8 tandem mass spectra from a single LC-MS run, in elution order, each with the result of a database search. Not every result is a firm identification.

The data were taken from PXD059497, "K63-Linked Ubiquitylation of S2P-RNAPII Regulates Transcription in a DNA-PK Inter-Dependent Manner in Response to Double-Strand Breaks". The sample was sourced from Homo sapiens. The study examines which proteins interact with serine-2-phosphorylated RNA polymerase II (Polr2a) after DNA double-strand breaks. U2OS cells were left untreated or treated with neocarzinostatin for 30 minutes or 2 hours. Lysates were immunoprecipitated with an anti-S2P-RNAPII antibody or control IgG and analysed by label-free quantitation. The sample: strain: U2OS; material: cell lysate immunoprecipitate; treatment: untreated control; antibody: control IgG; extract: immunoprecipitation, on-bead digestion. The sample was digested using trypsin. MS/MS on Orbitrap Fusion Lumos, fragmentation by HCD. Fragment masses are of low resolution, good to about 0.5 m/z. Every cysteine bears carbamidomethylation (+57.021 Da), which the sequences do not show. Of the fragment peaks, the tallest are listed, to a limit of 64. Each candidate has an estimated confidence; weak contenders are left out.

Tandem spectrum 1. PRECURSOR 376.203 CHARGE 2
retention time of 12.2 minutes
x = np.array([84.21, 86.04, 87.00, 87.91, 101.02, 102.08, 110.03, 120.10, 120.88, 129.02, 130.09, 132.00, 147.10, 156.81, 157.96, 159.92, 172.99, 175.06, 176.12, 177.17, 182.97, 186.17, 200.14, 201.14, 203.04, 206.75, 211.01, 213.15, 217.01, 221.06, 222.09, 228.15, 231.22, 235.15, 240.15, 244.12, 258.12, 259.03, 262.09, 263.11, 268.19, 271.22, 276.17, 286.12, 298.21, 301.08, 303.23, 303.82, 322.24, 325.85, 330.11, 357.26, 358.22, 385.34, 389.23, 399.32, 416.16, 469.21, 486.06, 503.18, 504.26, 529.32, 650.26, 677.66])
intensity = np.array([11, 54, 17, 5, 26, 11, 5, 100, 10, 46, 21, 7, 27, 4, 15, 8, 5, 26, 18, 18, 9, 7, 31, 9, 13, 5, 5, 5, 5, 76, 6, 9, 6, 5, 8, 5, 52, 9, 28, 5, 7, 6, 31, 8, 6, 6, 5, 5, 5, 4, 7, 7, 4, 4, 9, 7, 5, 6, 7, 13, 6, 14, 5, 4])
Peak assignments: no assignments
Candidate sequences: no reliable match

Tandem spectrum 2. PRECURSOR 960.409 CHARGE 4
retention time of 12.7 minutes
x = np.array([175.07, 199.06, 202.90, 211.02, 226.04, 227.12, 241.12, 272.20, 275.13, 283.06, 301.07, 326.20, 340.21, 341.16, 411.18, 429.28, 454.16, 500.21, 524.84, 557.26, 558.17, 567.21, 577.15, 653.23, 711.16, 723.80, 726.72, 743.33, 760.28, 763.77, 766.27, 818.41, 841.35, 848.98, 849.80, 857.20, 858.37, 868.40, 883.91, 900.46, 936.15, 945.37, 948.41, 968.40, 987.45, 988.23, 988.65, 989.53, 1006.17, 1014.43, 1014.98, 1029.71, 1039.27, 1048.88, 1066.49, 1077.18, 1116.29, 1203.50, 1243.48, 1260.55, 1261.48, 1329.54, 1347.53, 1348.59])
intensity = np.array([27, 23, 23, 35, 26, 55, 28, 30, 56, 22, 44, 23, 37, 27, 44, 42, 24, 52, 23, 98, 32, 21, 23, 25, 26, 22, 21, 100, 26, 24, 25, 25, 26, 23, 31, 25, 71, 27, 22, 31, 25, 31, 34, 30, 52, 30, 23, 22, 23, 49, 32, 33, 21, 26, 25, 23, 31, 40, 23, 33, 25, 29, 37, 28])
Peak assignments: no assignments
Candidate sequences: unidentified

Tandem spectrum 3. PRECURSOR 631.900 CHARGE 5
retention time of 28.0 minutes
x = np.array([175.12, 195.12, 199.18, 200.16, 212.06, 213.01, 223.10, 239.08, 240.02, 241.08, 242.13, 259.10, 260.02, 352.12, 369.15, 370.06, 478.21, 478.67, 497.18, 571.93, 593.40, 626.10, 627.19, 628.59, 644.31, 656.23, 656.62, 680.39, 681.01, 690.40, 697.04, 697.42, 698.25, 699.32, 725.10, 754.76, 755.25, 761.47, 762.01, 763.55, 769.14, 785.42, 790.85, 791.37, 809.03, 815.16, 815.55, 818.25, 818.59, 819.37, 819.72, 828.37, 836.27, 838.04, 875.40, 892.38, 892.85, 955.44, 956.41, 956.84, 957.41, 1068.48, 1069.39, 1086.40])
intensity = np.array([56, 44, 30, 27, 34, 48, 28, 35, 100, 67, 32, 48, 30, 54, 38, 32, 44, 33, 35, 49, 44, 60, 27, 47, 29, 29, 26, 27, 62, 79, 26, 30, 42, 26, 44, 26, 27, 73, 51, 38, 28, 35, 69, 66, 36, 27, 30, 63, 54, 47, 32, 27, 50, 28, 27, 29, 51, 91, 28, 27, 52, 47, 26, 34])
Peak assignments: 175.12 y1, 690.40 y5, 818.25 y6, 955.44 y7, 1068.48 y8, 828.37 y13²⁺, 892.38 y14²⁺, 956.84 y15²⁺, 681.01 y16³⁺, 1086.40 y17²⁺, 790.85 y19³⁺, 644.31 b5, 628.59 precursor-H2O⁵⁺, 1069.39 y8 iso1
Candidate sequences: {"QQEEEAAAQMKEKEESIQLHQEAWER": 0.99}

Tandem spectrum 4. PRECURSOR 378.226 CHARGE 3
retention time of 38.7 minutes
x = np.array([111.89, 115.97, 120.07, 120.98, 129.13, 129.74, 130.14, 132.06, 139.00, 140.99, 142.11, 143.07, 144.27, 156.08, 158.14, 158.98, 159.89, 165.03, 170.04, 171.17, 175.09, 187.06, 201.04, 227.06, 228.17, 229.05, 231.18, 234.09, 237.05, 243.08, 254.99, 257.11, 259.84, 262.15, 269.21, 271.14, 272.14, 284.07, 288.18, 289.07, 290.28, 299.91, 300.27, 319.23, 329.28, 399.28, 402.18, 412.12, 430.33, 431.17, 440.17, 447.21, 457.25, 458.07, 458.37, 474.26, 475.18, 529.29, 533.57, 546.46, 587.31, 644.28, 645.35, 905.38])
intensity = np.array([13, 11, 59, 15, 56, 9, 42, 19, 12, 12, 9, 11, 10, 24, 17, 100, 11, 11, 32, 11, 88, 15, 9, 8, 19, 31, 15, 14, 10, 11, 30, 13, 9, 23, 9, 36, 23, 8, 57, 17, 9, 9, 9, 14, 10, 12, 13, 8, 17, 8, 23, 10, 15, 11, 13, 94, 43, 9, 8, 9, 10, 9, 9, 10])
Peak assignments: 175.09 y1, 288.18 y2, 474.26 y3, 587.31 y4, 644.28 y5, 905.38 y7, 228.17 b2, 546.46 b5, 457.25 y3-NH3, 120.07 Imm-F, 158.98 Imm-W
Candidate sequences: {"VKNFGIWLR": 0.95}

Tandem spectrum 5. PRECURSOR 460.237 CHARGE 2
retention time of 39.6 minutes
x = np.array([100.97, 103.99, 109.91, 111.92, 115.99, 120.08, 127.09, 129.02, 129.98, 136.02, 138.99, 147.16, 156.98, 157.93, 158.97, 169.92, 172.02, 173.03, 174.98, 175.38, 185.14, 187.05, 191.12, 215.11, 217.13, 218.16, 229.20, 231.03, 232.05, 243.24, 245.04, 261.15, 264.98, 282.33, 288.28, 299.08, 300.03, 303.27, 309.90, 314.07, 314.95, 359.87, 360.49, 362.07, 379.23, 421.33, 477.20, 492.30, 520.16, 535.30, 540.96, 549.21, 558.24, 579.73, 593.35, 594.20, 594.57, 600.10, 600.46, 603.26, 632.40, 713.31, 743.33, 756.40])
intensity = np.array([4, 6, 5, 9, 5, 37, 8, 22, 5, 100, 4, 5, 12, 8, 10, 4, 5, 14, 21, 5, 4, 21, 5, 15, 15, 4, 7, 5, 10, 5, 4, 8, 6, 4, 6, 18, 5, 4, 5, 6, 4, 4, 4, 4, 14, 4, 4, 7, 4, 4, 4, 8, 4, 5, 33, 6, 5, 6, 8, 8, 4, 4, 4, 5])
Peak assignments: 174.98 y1, 232.05 y2, 379.23 y3, 492.30 y4, 593.35 y5, 756.40 y6, 215.11 y2-NH3, 299.08 a2, 120.08 Imm-F, 594.20 y5 iso1
Candidate sequences: {"YYTLFGR": 0.95}

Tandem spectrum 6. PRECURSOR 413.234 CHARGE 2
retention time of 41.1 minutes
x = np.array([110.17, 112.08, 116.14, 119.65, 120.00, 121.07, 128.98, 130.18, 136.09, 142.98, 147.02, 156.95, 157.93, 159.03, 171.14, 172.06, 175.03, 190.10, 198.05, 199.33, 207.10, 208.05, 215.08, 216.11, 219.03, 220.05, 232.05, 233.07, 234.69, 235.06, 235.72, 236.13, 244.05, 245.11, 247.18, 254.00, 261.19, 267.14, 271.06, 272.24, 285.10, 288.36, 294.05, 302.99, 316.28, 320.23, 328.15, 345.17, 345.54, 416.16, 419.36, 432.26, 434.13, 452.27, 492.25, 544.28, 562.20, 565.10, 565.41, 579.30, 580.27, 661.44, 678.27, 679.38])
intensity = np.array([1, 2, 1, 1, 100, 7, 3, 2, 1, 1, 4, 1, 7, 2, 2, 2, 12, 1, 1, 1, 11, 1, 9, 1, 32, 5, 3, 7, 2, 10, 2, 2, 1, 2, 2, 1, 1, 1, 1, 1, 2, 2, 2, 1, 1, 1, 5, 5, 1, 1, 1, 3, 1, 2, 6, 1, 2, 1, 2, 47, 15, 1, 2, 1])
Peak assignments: 175.03 y1, 232.05 y2, 345.17 y3, 492.25 y4, 579.30 y5, 215.08 y2-NH3, 328.15 y3-NH3, 219.03 a2, 580.27 y5 iso1
Candidate sequences: {"FVSFLGR": 0.95}

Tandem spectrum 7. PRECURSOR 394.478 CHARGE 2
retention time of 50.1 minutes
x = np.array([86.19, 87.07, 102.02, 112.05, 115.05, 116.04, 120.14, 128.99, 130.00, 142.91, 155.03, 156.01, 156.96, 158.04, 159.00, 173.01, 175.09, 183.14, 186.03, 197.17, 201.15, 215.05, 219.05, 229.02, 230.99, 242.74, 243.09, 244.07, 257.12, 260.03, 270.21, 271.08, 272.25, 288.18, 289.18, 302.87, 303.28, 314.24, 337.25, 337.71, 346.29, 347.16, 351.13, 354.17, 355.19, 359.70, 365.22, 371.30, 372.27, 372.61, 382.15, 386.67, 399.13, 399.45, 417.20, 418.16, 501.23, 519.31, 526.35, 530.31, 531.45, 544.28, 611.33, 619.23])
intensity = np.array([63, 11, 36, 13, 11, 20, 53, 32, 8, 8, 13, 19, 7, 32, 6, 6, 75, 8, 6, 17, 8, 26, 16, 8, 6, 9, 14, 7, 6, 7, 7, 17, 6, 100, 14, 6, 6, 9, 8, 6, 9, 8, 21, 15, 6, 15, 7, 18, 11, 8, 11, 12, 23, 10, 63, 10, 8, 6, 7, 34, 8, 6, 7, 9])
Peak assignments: no assignments
Candidate sequences: unidentified

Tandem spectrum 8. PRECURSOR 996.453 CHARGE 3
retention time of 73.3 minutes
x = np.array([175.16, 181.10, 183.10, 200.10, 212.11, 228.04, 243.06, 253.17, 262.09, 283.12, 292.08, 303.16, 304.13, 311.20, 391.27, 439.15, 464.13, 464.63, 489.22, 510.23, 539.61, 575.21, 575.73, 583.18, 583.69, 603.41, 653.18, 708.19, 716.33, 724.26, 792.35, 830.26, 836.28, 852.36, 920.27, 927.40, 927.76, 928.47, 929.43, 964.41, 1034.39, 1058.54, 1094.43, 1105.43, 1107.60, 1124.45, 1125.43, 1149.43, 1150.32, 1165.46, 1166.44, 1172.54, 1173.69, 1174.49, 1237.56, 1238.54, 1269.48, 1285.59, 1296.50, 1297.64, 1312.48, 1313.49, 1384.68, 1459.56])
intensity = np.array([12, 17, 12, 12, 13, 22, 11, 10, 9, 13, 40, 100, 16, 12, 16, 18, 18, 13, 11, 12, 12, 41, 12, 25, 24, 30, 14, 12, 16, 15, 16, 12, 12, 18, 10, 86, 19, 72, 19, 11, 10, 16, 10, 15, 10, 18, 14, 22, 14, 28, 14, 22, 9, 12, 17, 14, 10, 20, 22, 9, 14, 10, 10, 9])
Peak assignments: no assignments
Candidate sequences: not identified